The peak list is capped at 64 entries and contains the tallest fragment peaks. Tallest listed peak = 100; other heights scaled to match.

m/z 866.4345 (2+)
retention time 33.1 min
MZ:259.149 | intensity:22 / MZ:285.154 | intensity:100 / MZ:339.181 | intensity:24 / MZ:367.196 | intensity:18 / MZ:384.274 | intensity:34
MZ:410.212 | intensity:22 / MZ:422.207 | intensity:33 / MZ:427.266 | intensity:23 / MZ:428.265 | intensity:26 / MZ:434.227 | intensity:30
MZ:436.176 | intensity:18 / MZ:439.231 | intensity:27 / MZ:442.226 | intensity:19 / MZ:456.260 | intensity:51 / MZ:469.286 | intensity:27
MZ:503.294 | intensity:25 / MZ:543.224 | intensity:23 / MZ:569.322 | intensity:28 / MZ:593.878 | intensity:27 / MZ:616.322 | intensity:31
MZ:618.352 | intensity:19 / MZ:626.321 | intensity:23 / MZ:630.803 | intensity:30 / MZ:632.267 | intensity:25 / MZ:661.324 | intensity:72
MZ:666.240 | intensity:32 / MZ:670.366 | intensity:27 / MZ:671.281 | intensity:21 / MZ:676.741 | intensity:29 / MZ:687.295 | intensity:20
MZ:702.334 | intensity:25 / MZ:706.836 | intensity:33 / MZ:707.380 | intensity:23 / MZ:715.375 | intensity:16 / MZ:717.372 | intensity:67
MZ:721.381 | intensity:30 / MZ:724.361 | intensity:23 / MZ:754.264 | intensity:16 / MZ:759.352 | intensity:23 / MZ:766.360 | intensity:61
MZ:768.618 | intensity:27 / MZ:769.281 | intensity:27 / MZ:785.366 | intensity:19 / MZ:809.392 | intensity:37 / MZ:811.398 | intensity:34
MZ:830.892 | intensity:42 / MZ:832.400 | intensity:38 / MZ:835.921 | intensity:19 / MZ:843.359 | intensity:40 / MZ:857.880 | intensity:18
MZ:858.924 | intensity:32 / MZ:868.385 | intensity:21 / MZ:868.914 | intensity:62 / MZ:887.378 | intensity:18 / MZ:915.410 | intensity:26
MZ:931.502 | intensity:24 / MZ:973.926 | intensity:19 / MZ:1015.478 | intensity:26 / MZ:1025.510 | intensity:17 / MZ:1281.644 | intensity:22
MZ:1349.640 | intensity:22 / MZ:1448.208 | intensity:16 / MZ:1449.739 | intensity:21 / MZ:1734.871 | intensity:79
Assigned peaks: 434.227 (y4), 717.372 (y7), 832.400 (y8), 724.361 (y14++), 285.154 (b3), 1015.478 (b10), 367.196 (b4-NH3)
Leading candidate: NGIVANTMVDPSVSAEK
Match probability: 0.90
Other contenders: none
Intensity explained: 16% | Backbone bonds with an ion: 4 of 16 | Taxon: Caulobacter vibrioides | Observed mass: 1730.854 Da

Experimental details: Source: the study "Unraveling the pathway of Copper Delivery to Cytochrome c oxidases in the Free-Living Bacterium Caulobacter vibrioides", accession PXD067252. Biological source: Caulobacter vibrioides NA1000. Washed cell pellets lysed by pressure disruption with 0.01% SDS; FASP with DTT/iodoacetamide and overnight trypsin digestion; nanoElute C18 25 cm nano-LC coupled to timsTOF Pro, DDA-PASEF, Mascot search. Experimental condition: strain: NA1000; material: whole cells. Cleavage enzyme: trypsin. Instrument = timsTOF Pro.